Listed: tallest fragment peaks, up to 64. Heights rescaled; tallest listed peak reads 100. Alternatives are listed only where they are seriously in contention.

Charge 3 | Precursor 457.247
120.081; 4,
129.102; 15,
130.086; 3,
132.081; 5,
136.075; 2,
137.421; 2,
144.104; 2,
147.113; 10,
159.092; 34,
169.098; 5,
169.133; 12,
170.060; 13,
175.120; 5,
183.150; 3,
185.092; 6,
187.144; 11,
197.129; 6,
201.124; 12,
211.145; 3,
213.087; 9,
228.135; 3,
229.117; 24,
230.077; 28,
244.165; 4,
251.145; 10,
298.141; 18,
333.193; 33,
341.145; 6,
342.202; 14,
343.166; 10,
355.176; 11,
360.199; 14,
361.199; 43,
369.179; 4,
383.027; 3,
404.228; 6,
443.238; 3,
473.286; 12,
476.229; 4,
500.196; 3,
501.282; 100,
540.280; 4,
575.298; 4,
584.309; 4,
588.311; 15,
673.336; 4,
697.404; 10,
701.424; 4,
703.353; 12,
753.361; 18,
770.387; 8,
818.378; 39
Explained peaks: y1+ 147.113, y2+ 333.193, y3+ 404.228, y4+ 501.282, y4++ 251.145, y6+ 697.404, b3+ 443.238, b5+ 673.336, b6+ 770.387, y1-H2O+ 129.102, y1-NH3+ 130.086, b6-NH3+ 753.361, int(PAW) 355.176, imm(W) 159.092
Best candidate: WKQTEPVPAWK
Assignment confidence: secure
Mods: none
Molecular formula: C66H96N16O16
Theoretical neutral mass: 1368.7190 Da
Measured neutral mass: 1368.719 Da
Residues the ladder does not order: W1-Q3, T4-E5

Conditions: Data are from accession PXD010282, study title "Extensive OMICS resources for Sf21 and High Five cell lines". Organisms in this study: Spodoptera frugiperda and Trichoplusia ni. Experimental condition: strain: High Five; material: cells; extract: tryptic peptides, high pH reversed-phase prefractionated; method: MaxQuant Andromeda peak list, HCD FTMS. Proteolysis was carried out with trypsin. Fragment peaks have been charge-reduced to 1+ wherever their charge could be determined.